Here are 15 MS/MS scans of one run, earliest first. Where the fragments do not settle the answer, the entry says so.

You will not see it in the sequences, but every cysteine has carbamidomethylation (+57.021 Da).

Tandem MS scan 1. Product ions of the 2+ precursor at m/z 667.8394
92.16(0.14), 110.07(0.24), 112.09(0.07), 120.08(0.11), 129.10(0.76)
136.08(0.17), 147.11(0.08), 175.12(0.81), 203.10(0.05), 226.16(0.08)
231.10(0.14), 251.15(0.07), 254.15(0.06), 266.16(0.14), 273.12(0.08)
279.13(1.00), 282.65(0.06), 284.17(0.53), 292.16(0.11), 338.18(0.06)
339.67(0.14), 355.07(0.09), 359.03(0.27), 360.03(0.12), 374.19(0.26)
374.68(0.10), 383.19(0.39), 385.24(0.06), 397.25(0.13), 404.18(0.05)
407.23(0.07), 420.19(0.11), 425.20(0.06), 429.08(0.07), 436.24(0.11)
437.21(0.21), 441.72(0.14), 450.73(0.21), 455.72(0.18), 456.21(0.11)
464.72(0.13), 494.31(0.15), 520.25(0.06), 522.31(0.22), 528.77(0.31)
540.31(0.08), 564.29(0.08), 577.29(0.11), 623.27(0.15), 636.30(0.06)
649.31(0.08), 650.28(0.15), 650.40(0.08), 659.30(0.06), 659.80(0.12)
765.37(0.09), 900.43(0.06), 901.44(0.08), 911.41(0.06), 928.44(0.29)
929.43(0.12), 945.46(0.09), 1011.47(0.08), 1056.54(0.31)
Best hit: R(+28.03)GGHQNSYKPY
Estimated confidence: 0.85
Runners-up: none
Mass error: +8.6 ppm | Cleavages seen: 7 of 10
Labelled peaks:
ion	m/z
y2	279.13
y3	407.23
b4	436.24
b5	564.29
b5 2+	282.65
b6 2+	339.67
b7	765.37
b7 2+	383.19
b8	928.44
b8 2+	464.72
b9	1056.54
b9 2+	528.77
b10 2+	577.29
b7-H2O 2+	374.19
b7-NH3 2+	374.68
b8-NH3	911.41
b8-H2O 2+	455.72
b8-NH3 2+	456.21
b9-NH3 2+	520.25
internal KP	226.16
internal YK	292.16
imm(H)	110.07
imm(Y)	136.08

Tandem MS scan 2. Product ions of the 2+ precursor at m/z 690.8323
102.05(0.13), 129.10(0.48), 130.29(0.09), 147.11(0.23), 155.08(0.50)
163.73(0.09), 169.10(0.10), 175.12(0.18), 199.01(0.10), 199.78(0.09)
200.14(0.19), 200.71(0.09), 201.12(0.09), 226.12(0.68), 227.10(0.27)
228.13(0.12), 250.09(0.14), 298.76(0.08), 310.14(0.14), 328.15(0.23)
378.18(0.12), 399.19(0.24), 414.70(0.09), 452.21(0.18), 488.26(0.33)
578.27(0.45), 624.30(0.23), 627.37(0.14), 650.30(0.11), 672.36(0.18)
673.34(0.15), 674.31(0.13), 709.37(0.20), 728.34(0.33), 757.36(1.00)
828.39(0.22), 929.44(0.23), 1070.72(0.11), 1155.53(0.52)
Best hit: PGAPETAPGDGAGAGR
Estimated confidence: 0.90
Runners-up: none
Mass error: +5.1 ppm | Cleavages seen: 7 of 15 | Specificity: one end was not made by the enzyme
Labelled peaks:
ion	m/z
y1	175.12
y6	488.26
y9	757.36
y10	828.39
y10 2+	414.70
y11	929.44
y13	1155.53
y13 2+	578.27
b2	155.08
b3	226.12
b5	452.21
b7	624.30
internal AP	169.10
internal PE	227.10
internal PET-H2O	310.14
internal PET	328.15
internal APET	399.19
imm(E)	102.05

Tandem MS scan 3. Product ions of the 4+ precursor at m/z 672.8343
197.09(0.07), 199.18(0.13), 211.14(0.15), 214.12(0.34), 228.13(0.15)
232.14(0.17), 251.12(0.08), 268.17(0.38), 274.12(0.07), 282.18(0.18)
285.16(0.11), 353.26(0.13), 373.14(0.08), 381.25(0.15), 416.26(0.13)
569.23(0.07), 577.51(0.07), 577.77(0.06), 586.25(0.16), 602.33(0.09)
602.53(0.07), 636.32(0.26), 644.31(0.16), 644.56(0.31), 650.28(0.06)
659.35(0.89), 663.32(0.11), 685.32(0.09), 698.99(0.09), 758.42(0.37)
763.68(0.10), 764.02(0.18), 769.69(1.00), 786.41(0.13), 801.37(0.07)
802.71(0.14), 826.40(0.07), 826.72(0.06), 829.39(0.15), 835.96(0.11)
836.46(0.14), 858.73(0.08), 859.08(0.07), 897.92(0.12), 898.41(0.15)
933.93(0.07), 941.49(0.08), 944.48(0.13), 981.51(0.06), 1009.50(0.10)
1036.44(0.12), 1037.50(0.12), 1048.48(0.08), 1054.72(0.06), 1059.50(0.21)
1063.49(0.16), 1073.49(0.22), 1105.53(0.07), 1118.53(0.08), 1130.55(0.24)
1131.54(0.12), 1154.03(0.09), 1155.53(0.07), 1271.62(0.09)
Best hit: IPAVPN(+0.98)GTAAHGEAEPHGGHSGPELQR at M+1
Estimated confidence: 0.85
Runners-up: none
Cleavages seen: 11 of 26
Labelled peaks:
ion	m/z
y3	416.26
y7	786.41
y10	1037.50
y12	1271.62
y12 2+	636.32
y16 2+	829.39
y17 2+	897.92
y21 3+	698.99
y23 2+	1154.03
y23 3+	769.69
y24 3+	802.71
y25 3+	826.40
y26 3+	858.73
y26 4+	644.31
b2	211.14
b3	282.18
b4	381.25
b23-NH3 2+	1063.49
a4	353.26
internal PAV	268.17
y26 4+ isotope	644.56
y17 2+ isotope	898.41

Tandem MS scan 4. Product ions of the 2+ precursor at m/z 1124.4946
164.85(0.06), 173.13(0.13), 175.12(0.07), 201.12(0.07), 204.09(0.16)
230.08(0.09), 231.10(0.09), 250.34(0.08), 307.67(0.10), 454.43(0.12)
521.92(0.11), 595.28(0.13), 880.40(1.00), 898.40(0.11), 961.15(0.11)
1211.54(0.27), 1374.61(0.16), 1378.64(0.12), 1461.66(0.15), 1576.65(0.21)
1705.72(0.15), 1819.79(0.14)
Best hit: TVNDLEDSYGQQW(+15.99)TYEQR
Estimated confidence: 0.70
Runners-up: none
Labelled peaks:
ion	m/z
y1	175.12
y4	595.28
y6	898.40
y9	1211.54
y10	1374.61
y11	1461.66
y12	1576.65
y13	1705.72
b2	201.12
y6-H2O	880.40
a2	173.13
internal ND	230.08

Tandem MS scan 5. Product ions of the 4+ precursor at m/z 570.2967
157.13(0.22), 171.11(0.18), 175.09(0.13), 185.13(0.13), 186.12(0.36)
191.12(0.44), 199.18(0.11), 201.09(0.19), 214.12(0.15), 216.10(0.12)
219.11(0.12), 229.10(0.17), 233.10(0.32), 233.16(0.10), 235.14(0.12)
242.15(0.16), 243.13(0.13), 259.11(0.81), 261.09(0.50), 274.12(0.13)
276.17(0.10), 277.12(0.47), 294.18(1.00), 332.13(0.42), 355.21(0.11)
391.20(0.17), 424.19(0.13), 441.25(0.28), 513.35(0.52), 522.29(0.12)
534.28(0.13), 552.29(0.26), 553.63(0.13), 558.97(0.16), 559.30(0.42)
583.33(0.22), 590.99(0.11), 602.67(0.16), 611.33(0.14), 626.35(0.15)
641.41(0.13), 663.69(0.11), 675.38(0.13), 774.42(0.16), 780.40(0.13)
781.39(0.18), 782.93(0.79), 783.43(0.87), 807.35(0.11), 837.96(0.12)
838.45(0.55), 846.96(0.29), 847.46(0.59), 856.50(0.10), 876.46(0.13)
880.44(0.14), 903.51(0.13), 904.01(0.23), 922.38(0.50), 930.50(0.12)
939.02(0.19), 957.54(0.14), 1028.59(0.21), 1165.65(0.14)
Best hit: no reliable match

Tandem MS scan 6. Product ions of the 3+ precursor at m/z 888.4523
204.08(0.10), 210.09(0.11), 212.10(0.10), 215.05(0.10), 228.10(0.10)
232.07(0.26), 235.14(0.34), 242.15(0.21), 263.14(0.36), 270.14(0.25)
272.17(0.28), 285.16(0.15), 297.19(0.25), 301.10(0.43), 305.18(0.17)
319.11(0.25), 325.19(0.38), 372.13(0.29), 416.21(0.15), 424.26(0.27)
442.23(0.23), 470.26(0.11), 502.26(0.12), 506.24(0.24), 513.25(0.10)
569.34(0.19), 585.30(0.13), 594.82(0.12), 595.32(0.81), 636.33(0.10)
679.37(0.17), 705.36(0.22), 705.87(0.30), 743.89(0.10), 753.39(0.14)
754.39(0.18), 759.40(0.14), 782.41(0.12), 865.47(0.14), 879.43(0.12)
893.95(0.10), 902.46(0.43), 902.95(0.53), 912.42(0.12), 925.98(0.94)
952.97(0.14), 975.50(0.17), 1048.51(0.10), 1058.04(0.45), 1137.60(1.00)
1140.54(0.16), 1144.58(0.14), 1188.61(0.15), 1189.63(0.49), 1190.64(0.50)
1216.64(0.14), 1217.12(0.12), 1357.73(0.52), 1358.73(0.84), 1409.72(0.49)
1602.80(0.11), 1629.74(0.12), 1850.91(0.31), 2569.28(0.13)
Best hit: ACSAPGGLVPSEKPPTMSQAQPSIPR
Estimated confidence: 0.90
Runners-up: none
Mass error: +5.4 ppm | Cleavages seen: 8 of 25
Labelled peaks:
ion	m/z
y2	272.17
y5	569.34
y13	1409.72
y13 2+	705.36
y17	1850.91
y17 2+	925.98
y18 2+	975.50
y22 2+	1137.60
y23 3+	782.41
y24 2+	1216.64
b2	232.07
b3	319.11
b3-H2O	301.10
b4-H2O	372.13
a2	204.08
internal PGG	212.10
internal PGGL	325.19
internal KPPT	424.26
internal PSEK	442.23
internal PSEKPP	636.33

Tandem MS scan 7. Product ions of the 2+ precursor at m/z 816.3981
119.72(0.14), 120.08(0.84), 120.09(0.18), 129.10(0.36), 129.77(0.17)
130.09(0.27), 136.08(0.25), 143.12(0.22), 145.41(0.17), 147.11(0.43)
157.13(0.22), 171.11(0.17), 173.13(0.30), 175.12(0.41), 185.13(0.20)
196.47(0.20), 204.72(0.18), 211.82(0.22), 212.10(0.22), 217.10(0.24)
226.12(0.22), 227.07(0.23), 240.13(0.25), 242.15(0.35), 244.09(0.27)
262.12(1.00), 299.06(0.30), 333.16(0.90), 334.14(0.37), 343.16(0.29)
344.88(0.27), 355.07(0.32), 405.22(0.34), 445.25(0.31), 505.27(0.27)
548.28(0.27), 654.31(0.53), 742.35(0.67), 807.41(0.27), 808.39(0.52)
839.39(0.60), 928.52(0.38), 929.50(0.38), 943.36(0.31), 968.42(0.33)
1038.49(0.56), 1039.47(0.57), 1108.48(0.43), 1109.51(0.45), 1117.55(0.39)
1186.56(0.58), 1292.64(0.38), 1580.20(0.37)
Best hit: FNALFAQ(+0.98)GNYSEAAK
Estimated confidence: 0.95
Runners-up: none
Mass error: +11.6 ppm | Cleavages seen: 7 of 14
Labelled peaks:
ion	m/z
y1	147.11
y8	839.39
y9	968.42
y10	1039.47
y11	1186.56
b2	262.12
b3	333.16
y1-H2O	129.10
y1-NH3	130.09
b10-H2O	1109.51
imm(F)	120.08
imm(Y)	136.08

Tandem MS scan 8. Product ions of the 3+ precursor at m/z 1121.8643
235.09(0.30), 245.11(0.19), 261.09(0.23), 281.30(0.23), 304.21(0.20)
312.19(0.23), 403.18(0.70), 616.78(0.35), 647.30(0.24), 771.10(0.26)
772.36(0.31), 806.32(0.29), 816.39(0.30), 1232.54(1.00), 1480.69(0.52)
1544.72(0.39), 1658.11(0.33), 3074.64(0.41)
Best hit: MELTSTPSQESAGGDLQSPLTPESINGTDDER at M+1
Estimated confidence: 0.55
Runners-up: none
Labelled peaks:
ion	m/z
y7	806.32
y11	1232.54
y11 2+	616.78
y14 2+	772.36
b2	261.09
internal PLT	312.19

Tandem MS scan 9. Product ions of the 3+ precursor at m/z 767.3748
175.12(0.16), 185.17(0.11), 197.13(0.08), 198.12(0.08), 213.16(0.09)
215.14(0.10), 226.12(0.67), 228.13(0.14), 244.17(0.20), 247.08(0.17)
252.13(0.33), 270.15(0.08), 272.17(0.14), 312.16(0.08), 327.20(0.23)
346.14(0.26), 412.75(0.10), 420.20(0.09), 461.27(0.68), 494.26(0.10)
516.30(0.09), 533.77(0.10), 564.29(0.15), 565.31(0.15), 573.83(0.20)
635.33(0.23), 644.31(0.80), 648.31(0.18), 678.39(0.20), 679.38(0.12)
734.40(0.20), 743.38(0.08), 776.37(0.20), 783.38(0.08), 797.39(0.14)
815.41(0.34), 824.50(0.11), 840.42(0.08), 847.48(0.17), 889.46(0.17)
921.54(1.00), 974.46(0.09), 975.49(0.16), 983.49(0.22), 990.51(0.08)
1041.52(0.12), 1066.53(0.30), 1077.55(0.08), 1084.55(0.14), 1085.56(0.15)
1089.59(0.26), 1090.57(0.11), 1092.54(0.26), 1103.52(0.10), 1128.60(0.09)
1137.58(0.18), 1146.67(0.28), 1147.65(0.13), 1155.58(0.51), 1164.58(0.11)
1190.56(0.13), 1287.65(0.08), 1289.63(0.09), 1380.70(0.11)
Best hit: ECHPPVAETLSSTLQEVNMR at M+2
Estimated confidence: 0.90
Runners-up: none
Cleavages seen: 8 of 19
Labelled peaks:
ion	m/z
y1	175.12
y3	420.20
y5	648.31
y6	776.37
y7	889.46
y8	990.51
y9	1077.55
y10	1164.58

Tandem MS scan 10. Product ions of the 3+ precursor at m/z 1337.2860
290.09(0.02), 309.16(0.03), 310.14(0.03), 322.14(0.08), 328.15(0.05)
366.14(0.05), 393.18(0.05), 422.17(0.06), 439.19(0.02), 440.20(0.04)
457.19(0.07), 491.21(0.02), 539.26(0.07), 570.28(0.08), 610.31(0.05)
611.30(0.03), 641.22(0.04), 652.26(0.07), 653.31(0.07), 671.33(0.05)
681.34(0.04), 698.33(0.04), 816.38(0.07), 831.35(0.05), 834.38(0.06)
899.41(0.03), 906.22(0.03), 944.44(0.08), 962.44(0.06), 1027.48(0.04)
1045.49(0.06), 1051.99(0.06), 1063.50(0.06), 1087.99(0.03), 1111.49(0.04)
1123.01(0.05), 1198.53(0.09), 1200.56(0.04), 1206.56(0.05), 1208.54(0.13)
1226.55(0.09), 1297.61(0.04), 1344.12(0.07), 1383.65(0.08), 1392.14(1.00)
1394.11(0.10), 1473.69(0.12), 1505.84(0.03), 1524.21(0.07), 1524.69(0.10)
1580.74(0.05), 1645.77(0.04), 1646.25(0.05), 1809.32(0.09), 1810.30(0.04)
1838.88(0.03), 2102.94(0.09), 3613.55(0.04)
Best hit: TYGAPETELTYPPNMVAAPLAEEEHVSSATSITECDK at M+1
Estimated confidence: 0.85
Runners-up: none
Cleavages seen: 13 of 36
Labelled peaks:
ion	m/z
y3	422.17
y5	652.26
y10	1111.49
y11	1198.53
y12	1297.61
y19	2102.94
y19 2+	1051.99
y21 2+	1123.01
y26 2+	1392.14
y27 2+	1473.69
y28 2+	1524.21
y29 2+	1580.74
b3	322.14
b4	393.18
b9	962.44
b10	1063.50
b11	1226.55
y26-NH3 2+	1383.65
b8-H2O	831.35
b9-H2O	944.44
b10-H2O	1045.49
b11-H2O	1208.54
internal PPN	309.16
internal PET-H2O	310.14
internal PET	328.15
internal PPNM	440.20
internal PETE	457.19
internal PPNMV	539.26
internal PETEL	570.28
internal PPNMVA	610.31
internal PETELT	671.33

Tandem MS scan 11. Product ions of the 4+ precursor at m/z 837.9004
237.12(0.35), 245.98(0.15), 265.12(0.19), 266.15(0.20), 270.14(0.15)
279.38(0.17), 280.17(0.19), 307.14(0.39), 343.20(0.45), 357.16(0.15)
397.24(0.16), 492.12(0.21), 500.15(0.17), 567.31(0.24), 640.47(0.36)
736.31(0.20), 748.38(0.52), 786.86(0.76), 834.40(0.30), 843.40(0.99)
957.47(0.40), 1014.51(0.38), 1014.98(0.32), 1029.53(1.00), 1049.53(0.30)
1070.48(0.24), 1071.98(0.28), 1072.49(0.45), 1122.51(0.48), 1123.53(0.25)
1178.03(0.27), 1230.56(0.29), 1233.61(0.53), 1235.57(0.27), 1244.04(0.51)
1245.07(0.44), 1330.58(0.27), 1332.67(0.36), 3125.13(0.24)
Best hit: LSSPVTYIDQTDDNIIIETLNHEHYECK at M+1
Estimated confidence: 0.60
Runners-up: LSSPVTYIDQTDDN(+0.98)IIIETLNHEHYECK (0.20); LSSPVTYIDQ(+0.98)TDDNIIIETLNHEHYECK (0.05)
Labelled peaks under the best match:
ion	m/z
y2	307.14
y5	736.31
y10	1330.58
y12 2+	786.86
y13 2+	843.40
y17 2+	1071.98
y18 2+	1122.51
b7	748.38
y13-H2O 2+	834.40
y19-NH3 2+	1178.03
b3-H2O	270.14
b6-H2O	567.31
b22-NH3 2+	1233.61
internal TY-CO	237.12
internal TY	265.12
y17 2+ isotope	1072.49

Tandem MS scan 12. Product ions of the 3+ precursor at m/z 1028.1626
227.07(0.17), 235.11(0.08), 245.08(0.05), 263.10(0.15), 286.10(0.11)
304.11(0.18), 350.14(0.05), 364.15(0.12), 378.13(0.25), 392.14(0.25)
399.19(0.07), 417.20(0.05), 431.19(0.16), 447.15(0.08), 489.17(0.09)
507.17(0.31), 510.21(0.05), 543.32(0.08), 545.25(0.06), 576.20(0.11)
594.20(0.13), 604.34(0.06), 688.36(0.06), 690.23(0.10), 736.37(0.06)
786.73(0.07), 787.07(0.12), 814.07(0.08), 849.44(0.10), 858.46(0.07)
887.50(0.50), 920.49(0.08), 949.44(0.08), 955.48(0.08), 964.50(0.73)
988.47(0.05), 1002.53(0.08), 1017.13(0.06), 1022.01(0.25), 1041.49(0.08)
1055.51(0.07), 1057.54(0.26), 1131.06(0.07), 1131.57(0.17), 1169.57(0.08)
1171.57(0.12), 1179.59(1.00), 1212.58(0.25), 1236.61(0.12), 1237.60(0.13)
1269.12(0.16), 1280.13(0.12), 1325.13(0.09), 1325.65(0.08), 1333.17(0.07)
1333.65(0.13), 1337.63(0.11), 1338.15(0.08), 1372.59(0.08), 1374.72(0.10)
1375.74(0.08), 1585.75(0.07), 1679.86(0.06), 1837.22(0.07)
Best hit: SDTLQ(+0.98)ISDLLVSESREEFVETCPGELK
Estimated confidence: 0.20
Runners-up: SDTLQISDLLVSESREEFVETCPGELK at M+1 (0.15)
Labelled peaks under the best match:
ion	m/z
y5	543.32
y21 2+	1212.58
y22 2+	1269.12
y23 2+	1333.65
b3	304.11
b4	417.20
y23-NH3 2+	1325.13
b3-H2O	286.10
b4-H2O	399.19
b20-H2O 2+	1131.06
b20-H2O 2+ isotope	1131.57

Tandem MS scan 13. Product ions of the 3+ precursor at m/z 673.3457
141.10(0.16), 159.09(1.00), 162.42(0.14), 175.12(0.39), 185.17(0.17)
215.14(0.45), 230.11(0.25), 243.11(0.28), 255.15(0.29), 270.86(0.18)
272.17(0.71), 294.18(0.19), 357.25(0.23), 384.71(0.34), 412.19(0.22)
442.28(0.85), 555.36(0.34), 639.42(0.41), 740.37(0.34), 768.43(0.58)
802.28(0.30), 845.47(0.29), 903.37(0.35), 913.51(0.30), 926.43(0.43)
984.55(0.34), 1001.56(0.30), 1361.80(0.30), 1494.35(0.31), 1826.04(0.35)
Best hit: EN(+0.98)LEDAFTIAETQLGIPR
Estimated confidence: 0.80
Runners-up: ENLEDAFTIAETQLGIPR at M+1 (0.10)
Labelled peaks under the best match:
ion	m/z
y1	175.12
y2	272.17
y4	442.28
y5	555.36
y8	913.51
y9	984.55
y2-NH3	255.15
b8-H2O	903.37

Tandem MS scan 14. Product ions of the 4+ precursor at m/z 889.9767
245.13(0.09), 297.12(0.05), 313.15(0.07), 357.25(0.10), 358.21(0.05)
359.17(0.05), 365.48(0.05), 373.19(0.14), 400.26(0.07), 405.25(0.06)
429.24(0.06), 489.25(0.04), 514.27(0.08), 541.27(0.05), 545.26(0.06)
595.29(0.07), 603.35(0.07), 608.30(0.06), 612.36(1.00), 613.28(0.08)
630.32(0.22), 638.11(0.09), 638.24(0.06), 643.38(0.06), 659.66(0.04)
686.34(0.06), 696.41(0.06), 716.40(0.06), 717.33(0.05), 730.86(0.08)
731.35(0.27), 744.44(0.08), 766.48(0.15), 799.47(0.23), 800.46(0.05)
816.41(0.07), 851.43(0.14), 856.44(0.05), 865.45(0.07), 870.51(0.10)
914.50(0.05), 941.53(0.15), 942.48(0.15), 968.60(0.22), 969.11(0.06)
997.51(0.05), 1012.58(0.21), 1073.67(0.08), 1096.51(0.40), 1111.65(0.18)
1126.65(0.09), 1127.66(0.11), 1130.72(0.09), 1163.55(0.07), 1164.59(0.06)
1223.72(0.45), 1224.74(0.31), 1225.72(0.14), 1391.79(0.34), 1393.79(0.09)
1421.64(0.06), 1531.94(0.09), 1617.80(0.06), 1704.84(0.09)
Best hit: ASNPFLPSGAPPTGPSVTNPFQPAPPATLTLNQLR at M+1
Estimated confidence: 0.50
Runners-up: ASNPFLPSGAPPTGPSVTN(+0.98)PFQPAPPATLTLNQLR (0.05)
Labelled peaks under the best match:
ion	m/z
y5	643.38
y6	744.44
y10	1126.65
y11	1223.72
y11 2+	612.36
y13	1391.79
y13 2+	696.41
b6	630.32
b10	942.48
y8-NH3	941.53
y9-NH3	1012.58
y11-H2O 2+	603.35
a3	245.13
internal TNP	313.15
internal PFL	358.21
internal NPF	359.17
internal PFQ	373.19

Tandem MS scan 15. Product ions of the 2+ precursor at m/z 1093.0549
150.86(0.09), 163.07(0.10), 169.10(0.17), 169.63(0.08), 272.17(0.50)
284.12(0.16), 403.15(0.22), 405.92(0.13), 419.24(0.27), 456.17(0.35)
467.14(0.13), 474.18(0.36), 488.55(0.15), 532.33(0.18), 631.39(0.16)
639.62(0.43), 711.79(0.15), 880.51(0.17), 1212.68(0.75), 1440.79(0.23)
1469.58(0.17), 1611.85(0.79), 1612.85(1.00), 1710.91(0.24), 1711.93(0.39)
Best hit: DTDAAVGDN(+0.98)IGYITFVLFPR
Estimated confidence: 0.75
Runners-up: DTDAAVGDNIGYITFVLFPR at M+1 (0.15)
Labelled peaks under the best match:
ion	m/z
y2	272.17
y3	419.24
y4	532.33
y5	631.39
y10	1212.68
y12	1440.79
y14	1612.85
y15	1711.93
b4	403.15
b5	474.18
b5-H2O	456.17

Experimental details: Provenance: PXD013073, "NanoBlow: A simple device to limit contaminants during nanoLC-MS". The sample is from Mus musculus. Sample conditions: material: brain tryptic digest; dose: 100 ng peptide injected. Proteolysis: trypsin. The mass spectrometer used was Q Exactive, with HCD as the fragmentation method.